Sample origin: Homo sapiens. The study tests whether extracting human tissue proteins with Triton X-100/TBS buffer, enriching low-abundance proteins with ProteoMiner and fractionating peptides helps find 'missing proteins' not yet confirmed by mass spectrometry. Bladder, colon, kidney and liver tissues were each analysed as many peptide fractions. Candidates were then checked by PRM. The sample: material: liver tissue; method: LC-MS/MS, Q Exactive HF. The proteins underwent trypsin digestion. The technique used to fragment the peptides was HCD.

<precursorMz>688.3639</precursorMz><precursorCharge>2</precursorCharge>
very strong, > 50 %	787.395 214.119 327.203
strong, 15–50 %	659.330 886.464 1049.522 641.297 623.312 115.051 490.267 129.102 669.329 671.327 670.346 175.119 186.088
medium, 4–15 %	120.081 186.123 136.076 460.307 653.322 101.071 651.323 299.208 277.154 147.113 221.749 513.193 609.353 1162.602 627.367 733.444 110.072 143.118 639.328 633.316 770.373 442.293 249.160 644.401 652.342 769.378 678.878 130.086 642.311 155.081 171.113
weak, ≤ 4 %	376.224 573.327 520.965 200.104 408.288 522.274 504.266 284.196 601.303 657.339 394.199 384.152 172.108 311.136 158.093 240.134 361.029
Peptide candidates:
#1 [Carbamyl]-AVLYVPGNDEKK (confidence 0.99)
Elemental formula: C61H98N16O20; Theoretical neutral mass: 1374.7143 Da; Error: -0.8 ppm; Bonds covered: 7 of 11; Protein: Citramalyl-CoA lyase, mitochondrial (CLYBL, Q8N0X4); Protein positions: 47-58; Precursor neutral mass: 1374.713 Da
Peak assignments:
- b1, 115.05
- y1-H2O, 129.10
- y1-NH3, 130.09
- imm Y, 136.08
- y1, 147.11
- int(PG), 155.08
- a2, 186.12
- b2, 214.12
- int(LY-CO), 249.16
- int(LY), 277.15
- a3, 299.21
- b3, 327.20
- int(VLY), 376.22
- int(PGND), 384.15
- y7++, 394.20
- b4, 490.27
- int(PGNDE), 513.19
- y5, 633.32
- y7-H2O, 769.38
- y7-NH3, 770.37
- y7, 787.40
- y8, 886.46
- y9, 1049.52
- y10, 1162.60